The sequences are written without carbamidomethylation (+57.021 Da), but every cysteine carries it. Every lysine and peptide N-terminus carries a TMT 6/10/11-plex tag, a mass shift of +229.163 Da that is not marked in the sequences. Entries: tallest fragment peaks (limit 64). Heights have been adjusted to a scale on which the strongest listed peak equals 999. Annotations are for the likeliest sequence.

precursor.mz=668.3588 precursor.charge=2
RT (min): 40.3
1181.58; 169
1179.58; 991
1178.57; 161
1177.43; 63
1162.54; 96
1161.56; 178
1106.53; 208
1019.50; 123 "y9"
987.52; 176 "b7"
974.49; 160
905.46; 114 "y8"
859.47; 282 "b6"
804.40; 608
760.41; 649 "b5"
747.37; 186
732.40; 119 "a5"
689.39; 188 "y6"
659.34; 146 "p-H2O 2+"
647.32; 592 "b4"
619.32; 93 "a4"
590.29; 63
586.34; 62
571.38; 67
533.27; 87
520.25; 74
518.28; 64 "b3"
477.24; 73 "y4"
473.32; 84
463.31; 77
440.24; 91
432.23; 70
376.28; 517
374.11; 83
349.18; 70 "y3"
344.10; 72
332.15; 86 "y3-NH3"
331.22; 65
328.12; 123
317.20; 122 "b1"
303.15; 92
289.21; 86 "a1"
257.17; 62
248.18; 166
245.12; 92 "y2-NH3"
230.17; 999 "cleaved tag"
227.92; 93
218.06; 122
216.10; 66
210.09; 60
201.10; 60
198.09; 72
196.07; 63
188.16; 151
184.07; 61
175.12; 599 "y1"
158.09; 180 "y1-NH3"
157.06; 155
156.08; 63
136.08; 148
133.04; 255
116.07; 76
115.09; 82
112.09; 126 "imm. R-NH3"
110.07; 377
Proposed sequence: SNSELVQSSR
Match probability: 99%
PTMs: only the fixed ones
Elemental formula: C51[13C]4H95N16[15N]O21
Intensity explained: 43%
Protein match: Keratin, type I cytoskeletal 16 (KRT16, P08779)
Position in protein: 321-330
Observed mass: 1334.703 Da
Cleavage: one end was not made by the enzyme

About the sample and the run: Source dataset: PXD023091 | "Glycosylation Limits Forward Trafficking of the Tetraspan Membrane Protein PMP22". Biological source: Homo sapiens. The study asks how N-glycosylation and ER quality control factors limit plasma membrane trafficking of PMP22 and its Charcot-Marie-Tooth disease variants. Myc-tagged wild type, glycosylation-deficient N41Q and unstable L16P PMP22 were expressed in HEK293 cells and co-immunoprecipitated with anti-myc beads; interacting proteins were quantified by TMT 6-plex against mock (untagged) controls. Conditions of this sample: strain: HEK293; material: cell lysate; treatment: anti-myc co-immunoprecipitation (PMP22 bait); extract: anti-myc immunoprecipitate; method: TMT 6-plex, MudPIT LC-MS/MS. Cleavage enzyme: trypsin. Fragmentation technique: HCD.